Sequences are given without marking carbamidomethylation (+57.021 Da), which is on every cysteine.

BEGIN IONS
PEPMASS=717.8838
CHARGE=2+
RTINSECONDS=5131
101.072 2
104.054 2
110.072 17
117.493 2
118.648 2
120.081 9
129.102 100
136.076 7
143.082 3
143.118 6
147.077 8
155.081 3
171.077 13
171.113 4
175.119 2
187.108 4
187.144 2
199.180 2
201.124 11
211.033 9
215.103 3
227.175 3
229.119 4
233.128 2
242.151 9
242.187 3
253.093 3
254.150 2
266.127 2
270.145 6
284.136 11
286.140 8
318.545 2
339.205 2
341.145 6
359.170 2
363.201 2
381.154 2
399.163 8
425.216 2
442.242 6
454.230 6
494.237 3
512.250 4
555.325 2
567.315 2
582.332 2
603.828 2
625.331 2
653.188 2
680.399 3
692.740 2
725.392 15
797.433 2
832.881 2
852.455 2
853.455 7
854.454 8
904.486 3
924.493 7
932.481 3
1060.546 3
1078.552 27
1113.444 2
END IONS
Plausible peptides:
1. DLKPENLLIDHQ (confidence 0.99)
Modifications: none
Formula: C63H103N17O21
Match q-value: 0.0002
Protein's organism: Homo sapiens
Observed mass: 1433.753 Da
Cleavage: one end was not made by the enzyme
Matched peaks: imm Q (101.072) | imm H (110.072) | y1+ (147.077) | a2+ (201.124) | b2+ (229.119) | y2-H2O+ (266.127) | y2+ (284.136) | b3-H2O+ (339.205) | internal PEN (341.145) | y3-H2O+ (381.154) | y3+ (399.163) | internal PENL (454.230) | y4-H2O+ (494.237) | y4+ (512.250) | b10-H2O++ (567.315) | y10++ (603.828) | y5+ (625.331) | internal PENLLI (680.399) | y7+ (852.455) | y9-H2O+ (1060.546) | y9+ (1078.552)

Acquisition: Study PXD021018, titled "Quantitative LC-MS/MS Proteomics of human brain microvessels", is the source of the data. Taxonomy: Homo sapiens. Label-free quantitative proteomics of microvessels isolated from human brain samples to measure drug-metabolizing enzymes, transporters and other proteins for use in physiologically based pharmacokinetic models. The samples are individual donor brains. The peptides come from proteins digested with trypsin. Measured on Q Exactive HF (HCD).